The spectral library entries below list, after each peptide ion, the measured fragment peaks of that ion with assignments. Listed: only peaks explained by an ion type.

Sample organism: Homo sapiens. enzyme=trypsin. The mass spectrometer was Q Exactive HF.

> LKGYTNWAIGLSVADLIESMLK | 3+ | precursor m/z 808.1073
129.103 | 599 (y1-H2O)
130.087 | 119 (y1-NH3)
136.076 | 142 (imm Y)
143.118 | 318 (int(IG-CO))
147.112 | 197 (y1)
159.092 | 677 (imm W)
159.113 | 263 (int(SV-CO))
171.113 | 166 (int(IG))
187.108 | 154 (int(SV))
199.182 | 27 (int(LI-CO))
201.123 | 99 (int(LS))
219.078 | 34 (int(SM))
227.176 | 29 (int(LI))
229.120 | 31 (int(DL))
240.135 | 177 (int(GLS-H2O))
242.148 | 52 (int(AIG))
242.186 | 133 (b2)
243.134 | 50 (int(IE))
258.145 | 143 (int(GLS))
260.197 | 177 (y2)
273.135 | 44 (int(NW-CO))
282.181 | 60 (b3-NH3)
284.198 | 31 (int(IGL))
286.139 | 58 (int(VAD))
300.156 | 127 (int(ADL))
301.128 | 69 (int(NW))
312.156 | 29 (int(IES-H2O))
330.167 | 36 (int(IES))
348.122 | 50 (int(ESM))
372.166 | 48 (int(NWA))
391.236 | 149 (y3)
402.175 | 31 (int(TNW))
432.219 | 35 (b7++)
461.206 | 52 (int(IESM))
478.268 | 469 (y4)
552.795 | 43 (b10++)
589.301 | 59 (y5-H2O)
607.313 | 462 (y5)
677.358 | 107 (b6)
720.395 | 386 (y6)
833.480 | 297 (y7)
845.426 | 38 (b7-H2O)
863.431 | 165 (b7)
917.456 | 60 (b8-NH3)
934.480 | 448 (b8)
948.506 | 599 (y8)
1019.545 | 1000 (y9)
1030.548 | 50 (b9-NH3)
1047.555 | 253 (b9)
1087.558 | 67 (b10-NH3)
1104.584 | 282 (b10)
1118.620 | 259 (y10)
1205.650 | 405 (y11)
1286.674 | 104 (b12-H2O)
1375.730 | 161 (y13)
Conf.: almost certain, 99%

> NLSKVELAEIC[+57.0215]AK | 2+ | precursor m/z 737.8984
129.102 | 1000 (y1-H2O)
200.139 | 289 (a2)
218.149 | 113 (y2)
228.133 | 194 (b2)
378.183 | 176 (y3)
691.342 | 169 (y6)
804.426 | 144 (y7)
Conf.: almost certain, 99%